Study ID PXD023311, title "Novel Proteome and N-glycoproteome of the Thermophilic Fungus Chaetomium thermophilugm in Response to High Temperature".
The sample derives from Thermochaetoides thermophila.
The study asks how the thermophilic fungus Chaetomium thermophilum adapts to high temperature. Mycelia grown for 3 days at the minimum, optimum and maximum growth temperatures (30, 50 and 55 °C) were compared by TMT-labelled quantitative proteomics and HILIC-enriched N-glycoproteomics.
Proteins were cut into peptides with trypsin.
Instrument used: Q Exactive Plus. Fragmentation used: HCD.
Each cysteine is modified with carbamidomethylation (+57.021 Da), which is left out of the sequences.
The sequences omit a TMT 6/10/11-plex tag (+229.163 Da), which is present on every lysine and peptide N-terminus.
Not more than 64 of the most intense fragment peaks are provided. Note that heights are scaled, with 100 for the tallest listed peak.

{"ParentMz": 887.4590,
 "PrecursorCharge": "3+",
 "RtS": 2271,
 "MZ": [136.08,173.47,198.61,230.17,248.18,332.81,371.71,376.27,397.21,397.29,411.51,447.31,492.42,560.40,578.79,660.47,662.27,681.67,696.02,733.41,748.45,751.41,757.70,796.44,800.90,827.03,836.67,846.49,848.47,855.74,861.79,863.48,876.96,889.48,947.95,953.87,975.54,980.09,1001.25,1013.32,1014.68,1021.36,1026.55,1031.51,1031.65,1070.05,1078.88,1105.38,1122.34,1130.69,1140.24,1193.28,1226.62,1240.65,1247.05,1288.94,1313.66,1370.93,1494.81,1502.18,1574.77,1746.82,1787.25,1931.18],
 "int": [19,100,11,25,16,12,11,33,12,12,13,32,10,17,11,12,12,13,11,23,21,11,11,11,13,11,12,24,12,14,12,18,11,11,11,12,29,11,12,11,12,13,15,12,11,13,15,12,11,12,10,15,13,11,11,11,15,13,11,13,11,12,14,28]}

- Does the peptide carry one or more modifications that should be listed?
  No, nothing to report.

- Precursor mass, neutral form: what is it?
  The calculation (m/z − 1.00728) × 3 returns 2659.355 Da.

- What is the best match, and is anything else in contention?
  LDAGFIEGDTVSEAYDGMIAK [fairly high]

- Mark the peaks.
  376.27 y(1) | 447.31 y(2) | 975.54 b(7) | 230.17 tag ion | 846.49 b(6) | 733.41 b(5) | 748.45 y(5) | 136.08 immonium Y | 863.48 y(6) | 560.40 y(3) | 1026.55 y(7) | 1313.66 y(10) | 1226.62 y(9)

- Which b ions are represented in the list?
  b5, b6 and b7.

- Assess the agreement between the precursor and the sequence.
  The calculated m/z comes out at 887.4558, for an error of +3.6 ppm.

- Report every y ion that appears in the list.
  y1, y2, y3, y5, y6, y7, y9 and y10.